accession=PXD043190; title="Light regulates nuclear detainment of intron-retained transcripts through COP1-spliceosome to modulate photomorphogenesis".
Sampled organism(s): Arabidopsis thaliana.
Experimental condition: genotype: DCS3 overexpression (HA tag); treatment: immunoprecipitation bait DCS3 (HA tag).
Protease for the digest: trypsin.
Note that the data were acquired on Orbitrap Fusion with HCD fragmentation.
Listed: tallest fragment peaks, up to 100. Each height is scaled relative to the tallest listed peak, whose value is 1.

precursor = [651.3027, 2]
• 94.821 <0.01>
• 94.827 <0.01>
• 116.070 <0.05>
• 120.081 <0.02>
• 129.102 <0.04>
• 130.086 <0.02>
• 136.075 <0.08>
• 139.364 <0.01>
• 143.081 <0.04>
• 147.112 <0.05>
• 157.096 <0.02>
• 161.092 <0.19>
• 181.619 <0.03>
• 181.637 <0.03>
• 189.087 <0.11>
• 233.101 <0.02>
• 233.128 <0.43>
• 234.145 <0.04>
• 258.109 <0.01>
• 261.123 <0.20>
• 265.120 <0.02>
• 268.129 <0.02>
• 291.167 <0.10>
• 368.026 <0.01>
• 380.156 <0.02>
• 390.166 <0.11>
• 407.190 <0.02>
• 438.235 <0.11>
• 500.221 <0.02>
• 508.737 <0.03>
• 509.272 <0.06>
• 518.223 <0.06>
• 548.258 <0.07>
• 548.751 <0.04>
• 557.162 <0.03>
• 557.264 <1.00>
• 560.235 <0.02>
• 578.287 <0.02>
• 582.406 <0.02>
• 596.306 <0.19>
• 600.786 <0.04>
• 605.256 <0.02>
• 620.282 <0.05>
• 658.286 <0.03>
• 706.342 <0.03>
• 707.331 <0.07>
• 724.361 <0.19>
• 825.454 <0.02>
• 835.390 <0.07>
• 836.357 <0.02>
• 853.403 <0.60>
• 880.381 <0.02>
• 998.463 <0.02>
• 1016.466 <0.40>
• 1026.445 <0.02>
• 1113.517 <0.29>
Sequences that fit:
1. TSPYEQSAFGSK (0.99)
Formula: C57H84N14O21
Calculated mass: 1300.5935 Da
Precursor mass error: -2.1 ppm
Bonds covered: 11 of 11
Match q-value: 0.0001
Termini: one end was not made by the enzyme
Assignments:
m/z 120.08: imm. F
m/z 129.10: y1-H2O
m/z 130.09: y1-NH3
m/z 136.08: imm. Y
m/z 147.11: y1
m/z 161.09: a2
m/z 189.09: b2
m/z 233.13: internal PY-CO
m/z 234.15: y2
m/z 258.11: internal EQ
m/z 261.12: internal PY
m/z 268.13: b3-H2O
m/z 291.17: y3
m/z 390.17: internal PYE
m/z 438.24: y4
m/z 500.22: y9-NH3(2+)
m/z 508.74: y9(2+)
m/z 509.27: y5
m/z 518.22: internal PYEQ
m/z 548.26: y10-H2O(2+)
m/z 548.75: y10-NH3(2+)
m/z 557.26: y10(2+)
m/z 560.24: b5-H2O
m/z 578.29: y6-H2O
m/z 596.31: y6
m/z 600.79: y11(2+)
m/z 605.26: internal PYEQS
m/z 707.33: y7-NH3
m/z 724.36: y7
m/z 835.39: y8-H2O
m/z 853.40: y8
m/z 998.46: y9-H2O
m/z 1016.47: y9
m/z 1113.52: y10